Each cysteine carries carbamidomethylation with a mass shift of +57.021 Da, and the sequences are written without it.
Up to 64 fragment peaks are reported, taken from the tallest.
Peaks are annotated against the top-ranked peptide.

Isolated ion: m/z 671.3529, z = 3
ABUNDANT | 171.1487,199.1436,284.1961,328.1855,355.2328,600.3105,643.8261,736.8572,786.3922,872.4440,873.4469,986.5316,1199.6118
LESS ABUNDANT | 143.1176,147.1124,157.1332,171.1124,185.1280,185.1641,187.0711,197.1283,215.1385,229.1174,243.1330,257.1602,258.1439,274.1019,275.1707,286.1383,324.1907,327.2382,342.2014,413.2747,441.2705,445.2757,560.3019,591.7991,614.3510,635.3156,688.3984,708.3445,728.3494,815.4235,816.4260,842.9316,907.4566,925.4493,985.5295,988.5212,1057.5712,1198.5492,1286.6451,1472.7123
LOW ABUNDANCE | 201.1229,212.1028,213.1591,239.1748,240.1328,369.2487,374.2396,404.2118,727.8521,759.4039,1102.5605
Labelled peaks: {"y1 +K": 147.1124, "y2 +Q": 275.1707, "y3 +V": 374.2396, "y4 +A": 445.2757, "y5 +D": 560.3019, "y6 +K": 688.3984, "y8 +NW": 988.5212, "y9 +N": 1102.5605, "y10 +P": 1199.6118, "y10^2": 600.3105, "y11 +S": 1286.6451, "y11^2": 643.8261, "y12^2 +E": 708.3445, "y13 +G": 1472.7123, "y13^2": 736.8572, "y14^2 +V": 786.3922, "y15^2 +L": 842.9316, "y16^2 +E": 907.4566, "b2 +VV": 199.1436, "b3 +E": 328.1855, "b4 +L": 441.2705, "y2-H2O": 257.1602, "y2-NH3": 258.1439, "y10-NH3^2": 591.7991, "y11-NH3^2": 635.3156, "y13-H2O^2": 727.8521, "y13-NH3^2": 728.3494, "a2": 171.1487, "a4": 413.2747, "LV-CO internal": 185.1641, "GE internal": 187.0711, "VE-CO internal": 201.1229, "PN internal": 212.1028, "LV internal": 213.1591, "EL-CO internal": 215.1385, "VE internal": 229.1174, "EL internal": 243.1330, "GES internal": 274.1019, "VGE internal": 286.1383, "VEL-H2O internal": 324.1907, "VEL internal": 342.2014}
Top hit: VVELVGESPNNWKDAVQK
Match confidence: almost certain, 99%
Other contenders: none in contention
Calculated monoisotopic mass: 2011.0375 Da
Error: -0.3 ppm
Neutral mass: 2011.037 Da
Stretches of unproven order: N11-W12
Probable second peptide in the scan: AVLAIGGGSPIDAAK (2+, m/z 670.38): b2 171.1124, b3 284.1961, b4 355.2328, y4 404.2118, y6 614.3510, y9 815.4235, y10 872.4440, y11 985.5295

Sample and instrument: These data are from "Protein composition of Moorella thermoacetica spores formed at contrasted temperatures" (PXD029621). The sample was prepared from Moorella thermoacetica ATCC 39073. Recorded for this sample: strain: ATCC 39073; material: spores; treatment: sporulation at 55 °C; medium: meat liver agar; extract: total spore protein extract. The peptides result from digestion with trypsin. These are HCD spectra acquired on Exactive Plus.